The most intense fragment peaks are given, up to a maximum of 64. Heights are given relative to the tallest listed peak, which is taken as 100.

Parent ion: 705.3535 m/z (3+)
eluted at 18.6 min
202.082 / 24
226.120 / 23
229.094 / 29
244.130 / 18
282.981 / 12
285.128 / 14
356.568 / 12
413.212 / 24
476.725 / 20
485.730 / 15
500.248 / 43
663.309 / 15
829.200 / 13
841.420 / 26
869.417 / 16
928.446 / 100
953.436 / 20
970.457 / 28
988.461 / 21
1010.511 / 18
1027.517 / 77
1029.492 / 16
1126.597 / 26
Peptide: DKINNSNTTVVSNNISHEK - highly likely, 90%
Mods: none
Formula: C86H144N28O34
Monoisotopic mass: 2113.0400 Da
Bond coverage: 7 of 18
Observed mass: 2113.039 Da
Residues whose order the peaks leave open: D1-K2, I3-T9, N13-I15, H17-K19
Peak annotations: 928.446 = y8 | 1027.517 = y9 | 500.248 = y4 | 229.094 = NN internal | 970.457 = b9-18 | 1126.597 = y10 | 841.420 = y7 | 202.082 = NS internal | 413.212 = y3 | 226.120 = b2-18 | 988.461 = b9 | 244.130 = b2 | 869.417 = b8-18 | 485.730 = b9-18^2+

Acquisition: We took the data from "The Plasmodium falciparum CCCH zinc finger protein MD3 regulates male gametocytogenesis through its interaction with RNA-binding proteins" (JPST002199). The sample: organism: Plasmodium falciparum. Peptides were generated by digestion with trypsin. Fragment ions were generated by HCD.